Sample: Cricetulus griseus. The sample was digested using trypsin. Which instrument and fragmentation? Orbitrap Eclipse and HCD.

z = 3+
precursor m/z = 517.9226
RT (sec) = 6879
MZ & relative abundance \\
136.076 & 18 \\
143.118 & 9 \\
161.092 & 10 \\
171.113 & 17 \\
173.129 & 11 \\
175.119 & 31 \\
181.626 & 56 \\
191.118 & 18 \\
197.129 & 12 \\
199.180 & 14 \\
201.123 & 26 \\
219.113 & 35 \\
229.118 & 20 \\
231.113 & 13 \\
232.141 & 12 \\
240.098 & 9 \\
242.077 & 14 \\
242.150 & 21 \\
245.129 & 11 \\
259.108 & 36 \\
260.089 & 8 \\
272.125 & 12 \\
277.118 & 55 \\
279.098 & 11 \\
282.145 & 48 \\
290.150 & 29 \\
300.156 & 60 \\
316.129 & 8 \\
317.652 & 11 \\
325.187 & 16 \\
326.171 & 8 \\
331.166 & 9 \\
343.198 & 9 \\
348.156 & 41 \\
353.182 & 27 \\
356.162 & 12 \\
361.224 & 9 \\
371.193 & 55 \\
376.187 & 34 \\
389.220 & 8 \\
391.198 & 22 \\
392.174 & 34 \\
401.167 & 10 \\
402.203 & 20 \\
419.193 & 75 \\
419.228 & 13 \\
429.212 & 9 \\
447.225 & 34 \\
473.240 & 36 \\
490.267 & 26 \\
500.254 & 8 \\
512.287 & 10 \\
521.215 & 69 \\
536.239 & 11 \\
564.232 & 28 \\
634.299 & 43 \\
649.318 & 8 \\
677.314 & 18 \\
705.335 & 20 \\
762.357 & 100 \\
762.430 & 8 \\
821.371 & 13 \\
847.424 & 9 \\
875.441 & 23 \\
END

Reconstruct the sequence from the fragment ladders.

The uncharged mass of the precursor at m/z 517.9226 (3+) is 1550.746 Da.

y-ion ladder, read starting at the C-terminus, from H2O plus a proton (19.018):
y1 175.119: +156.101 = R
y2 232.141: +57.022 = G
y3 392.174: +160.033 = C(+57.02)
y4 521.215: +129.041 = E
y5 634.299: +113.084 = L/I
y6 705.335: +71.036 = A
y7 762.357: +57.022 = G
y8 875.441: +113.084 = L/I
Last y ion to whole peptide (MH+): 676.31 = an unassigned stretch

b series, N-terminal end first, starting from the mass of a proton (1.007):
b? 401.167: +400.160 = an unassigned stretch
b? 564.232: +163.065 = Y
b? 677.314: +113.082 = L/I
b? 847.424: +170.110 = a mass that would fit A + V, or G + L/I

From these steps alone: [400.160]YLLGALEC(+57.02)GR. L stands for leucine or isoleucine, which have the same mass.

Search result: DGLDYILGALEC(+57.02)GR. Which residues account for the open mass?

The gap of 400.160 is DGLD, calculated 400.159.
Its calculated mass is 1550.740 Da, and the precursor gives 1550.746.

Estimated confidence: firm, 99%
Identified fragments: 136.076 -> Y immonium, 175.119 -> y(1), 232.141 -> y(2), 242.150 -> internal LGA, 317.652 -> y(5)++, 371.193 -> internal GALE, 392.174 -> y(3), 401.167 -> b(4), 521.215 -> y(4), 536.239 -> a(5), 564.232 -> b(5), 634.299 -> y(5), 649.318 -> a(6), 677.314 -> b(6), 705.335 -> y(6), 762.357 -> y(7), 847.424 -> b(8), 875.441 -> y(8)